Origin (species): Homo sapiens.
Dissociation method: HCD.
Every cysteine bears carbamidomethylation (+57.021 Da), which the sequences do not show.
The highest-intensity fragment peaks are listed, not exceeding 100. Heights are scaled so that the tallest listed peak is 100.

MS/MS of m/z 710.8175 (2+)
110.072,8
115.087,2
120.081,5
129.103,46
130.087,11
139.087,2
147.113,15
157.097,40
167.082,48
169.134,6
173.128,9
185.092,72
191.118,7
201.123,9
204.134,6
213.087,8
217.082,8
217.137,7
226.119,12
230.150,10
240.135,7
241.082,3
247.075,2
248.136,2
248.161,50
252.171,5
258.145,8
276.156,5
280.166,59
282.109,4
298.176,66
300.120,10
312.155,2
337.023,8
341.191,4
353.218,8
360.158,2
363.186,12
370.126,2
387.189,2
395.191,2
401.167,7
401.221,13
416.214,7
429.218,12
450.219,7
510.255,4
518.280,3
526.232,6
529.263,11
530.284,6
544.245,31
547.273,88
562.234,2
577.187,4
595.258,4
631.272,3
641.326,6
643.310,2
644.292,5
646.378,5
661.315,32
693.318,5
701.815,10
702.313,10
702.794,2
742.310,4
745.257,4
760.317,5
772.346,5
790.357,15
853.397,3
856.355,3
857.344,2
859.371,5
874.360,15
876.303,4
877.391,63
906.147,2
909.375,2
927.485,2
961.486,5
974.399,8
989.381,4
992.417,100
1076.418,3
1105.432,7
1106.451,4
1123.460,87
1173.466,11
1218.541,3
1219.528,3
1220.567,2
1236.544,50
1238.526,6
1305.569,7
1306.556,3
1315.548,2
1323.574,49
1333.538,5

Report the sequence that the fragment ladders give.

The 2+ precursor at m/z 710.8175 corresponds to a neutral mass of 1419.620 Da.

Start at 19.018 (water plus a proton) and follow the y series from the C-terminus:
y1 147.113: +128.095 = K
y2 248.161: +101.048 = T
y3 363.186: +115.025 = D
y4 450.219: +87.033 = S
y5 547.273: +97.054 = P
y6 661.315: +114.042 = N
y7 790.357: +129.042 = E
y8 877.391: +87.034 = S
y9 992.417: +115.026 = D
y10 1123.460: +131.043 = M
y11 1236.544: +113.084 = L/I
y12 1323.574: +87.030 = S
Intact peptide (MH+) less the final y ion: 97.05 = P

b series, read from the N-terminus, starting from a proton (1.007):
b2 185.092: +184.085 = a gap that may be P + S (this step gives no order)
b3 298.176: +113.084 = L/I
b4 429.218: +131.042 = M
b5 544.245: +115.027 = D
b6 631.272: +87.027 = S
b7 760.317: +129.045 = E
b8 874.360: +114.043 = N
b(n) 1173.466: +299.106 = a gap of unknown composition
Step from the final b ion to the whole peptide (MH+ - H2O): 229.15 = a gap that may be K + T (this step gives no order)

The peptide in the match is PSLMDSENPSDTK, at 1419.619 Da by calculation. Telling L from I takes more than these masses.

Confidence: confident, 99%
Peak annotations: 992.417 (y(9)), 547.273 (y(5)), 1123.460 (y(10)), 185.092 (b(2)), 298.176 (b(3)), 877.391 (y(8)), 280.166 (b(3)-H2O), 1236.544 (y(11)), 248.161 (y(2)), 1323.574 (y(12)), 167.082 (b(2)-H2O), 129.103 (y(1)-H2O), 157.097 (a(2)), 661.315 (y(6)), 544.245 (b(5)), 790.357 (y(7)), 147.113 (y(1)), 874.360 (b(8)), 401.221 (a(4)), 429.218 (b(4)), 363.186 (y(3)), 1173.466 (b(11)), 529.263 (y(5)-H2O), 130.087 (y(1)-NH3), 702.313 (p-H2O++ isotope), 230.150 (y(2)-H2O), 701.815 (p-H2O++), 300.120 (int(PSD)), 173.128 (int(SL-CO)), 201.123 (int(SL)), 974.399 (y(9)-H2O), 217.082 (int(SE)), 1305.569 (y(12)-H2O), 401.167 (int(PSDT)), 450.219 (y(4)), 526.232 (b(5)-H2O), 760.317 (b(7)), 644.292 (y(6)-NH3), 772.346 (y(7)-H2O), 859.371 (y(8)-H2O), 282.109 (int(PSD-H2O)), 742.310 (b(7)-H2O), 1306.556 (y(12)-NH3), 631.272 (b(6)), 1219.528 (y(11)-NH3), 1218.541 (y(11)-H2O), 856.355 (b(8)-H2O), 857.344 (b(8)-NH3), 247.075 (int(MD)), 562.234 (y(10)++), 360.158 (int(LMD)), 643.310 (y(6)-H2O)